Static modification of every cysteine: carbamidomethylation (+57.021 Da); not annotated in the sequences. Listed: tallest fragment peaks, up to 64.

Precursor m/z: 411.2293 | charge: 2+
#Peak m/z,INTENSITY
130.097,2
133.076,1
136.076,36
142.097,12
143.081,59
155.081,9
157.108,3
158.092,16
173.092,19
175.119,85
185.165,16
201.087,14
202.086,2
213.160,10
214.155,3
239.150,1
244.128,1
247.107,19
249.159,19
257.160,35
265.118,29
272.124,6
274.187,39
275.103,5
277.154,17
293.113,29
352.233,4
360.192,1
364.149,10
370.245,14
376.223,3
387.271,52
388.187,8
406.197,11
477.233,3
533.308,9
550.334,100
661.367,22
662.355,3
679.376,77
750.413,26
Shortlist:
* AAEYLVR (very high)
Mods: none
Matched intensity: 94%
Precursor neutral mass: 820.444 Da
Order not shown by the fragments: none
What each peak is: 136.076 immonium Y | 143.081 b2 | 157.108 y1-H2O | 158.092 y1-NH3 | 173.092 AE-CO internal | 175.119 y1 | 185.165 LV-CO internal | 201.087 AE internal | 213.160 LV internal | 244.128 a3 | 249.159 YL-CO internal | 257.160 y2-NH3 | 265.118 EY-CO internal | 272.124 b3 | 274.187 y2 | 275.103 EY-H2O internal | 277.154 YL internal | 293.113 EY internal | 364.149 AEY internal | 370.245 y3-NH3 | 376.223 YLV internal | 387.271 y3 | 388.187 EYL-H2O internal | 406.197 EYL internal | 477.233 AEYL internal | 533.308 y4-NH3 | 550.334 y4 | 661.367 y5-H2O | 662.355 y5-NH3 | 679.376 y5 | 750.413 y6

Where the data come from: For digestion, trypsin was used. The instrument used was Orbitrap Fusion.